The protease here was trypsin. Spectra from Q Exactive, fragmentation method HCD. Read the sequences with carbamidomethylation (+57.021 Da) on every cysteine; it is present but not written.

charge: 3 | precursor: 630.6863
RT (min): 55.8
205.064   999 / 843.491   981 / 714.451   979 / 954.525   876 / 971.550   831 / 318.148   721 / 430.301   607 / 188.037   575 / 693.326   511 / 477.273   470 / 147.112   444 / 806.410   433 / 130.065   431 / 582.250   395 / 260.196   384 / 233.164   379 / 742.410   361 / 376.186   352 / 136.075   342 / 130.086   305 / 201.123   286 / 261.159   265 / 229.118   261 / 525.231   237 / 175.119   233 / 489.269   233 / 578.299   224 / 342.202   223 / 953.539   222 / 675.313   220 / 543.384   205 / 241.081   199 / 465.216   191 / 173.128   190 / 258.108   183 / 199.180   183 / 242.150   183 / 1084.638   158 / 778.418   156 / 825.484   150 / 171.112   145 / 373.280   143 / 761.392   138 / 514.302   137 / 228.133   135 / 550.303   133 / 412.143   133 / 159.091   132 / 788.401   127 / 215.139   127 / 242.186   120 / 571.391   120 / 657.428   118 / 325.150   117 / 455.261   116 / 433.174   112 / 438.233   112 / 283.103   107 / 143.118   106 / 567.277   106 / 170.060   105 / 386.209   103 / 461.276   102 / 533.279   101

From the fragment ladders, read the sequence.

With a charge of 3+, the precursor at m/z 630.6863 amounts to 1889.037 Da as a neutral molecule.

The y series is read from the C-terminus and starts from water plus a proton (19.018):
y1 147.112: +128.094 = K
y2 260.196: +113.084 = L/I
y3 373.280: +113.084 = L/I
y4 430.301: +57.021 = G
y5 543.384: +113.083 = L/I
y6 657.428: +114.044 = N
y7 714.451: +57.023 = G
y8 843.491: +129.040 = E
y9 971.550: +128.059 = Q
y10 1084.638: +113.088 = L/I
From the final y ion to the whole peptide (MH+): 805.41 = a gap, not read here

For the b series, read from the N-terminus and start from a proton (1.007):
b2 205.064: +204.057 = perhaps G + M(+15.99) (order unknown)
b3 318.148: +113.084 = L/I
b4 465.216: +147.068 = F
b5 578.299: +113.083 = L/I
b6 693.326: +115.027 = D
b7 806.410: +113.084 = L/I

These steps get as far as <gap 204.057>LFLDLLQEGNLGLLK, leaving the gaps open. L = Leu or Ile.

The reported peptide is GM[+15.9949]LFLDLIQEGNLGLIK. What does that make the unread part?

Gap 204.057 -> GM[+15.9949] (204.057)
Total: 1889.033 Da calculated, 1889.037 Da from the precursor.

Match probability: 99%
Peak identities:
205.06 b2
843.49 y8
714.45 y7
954.53 y9-NH3
971.55 y9
318.15 b3
430.30 y4
693.33 b6
477.27 y9-H2O++
147.11 y1
806.41 b7
260.20 y2
233.16 int LF-CO
742.41 b7-CH4SO
376.19 int FLD
130.09 y1-NH3
201.12 int LD-CO
261.16 int LF
229.12 int LD
489.27 int LFLD
578.30 b5
342.20 int LDL
953.54 y9-H2O
675.31 b6-H2O
543.38 y5
465.22 b4
258.11 int QE
242.15 int IQ
1084.64 y10
778.42 a7
825.48 y8-H2O
171.11 int LG
373.28 y3
514.30 b5-CH4SO
228.13 int NL
550.30 a5
788.40 b7-H2O
242.19 y2-H2O
657.43 y6
143.12 int LG-CO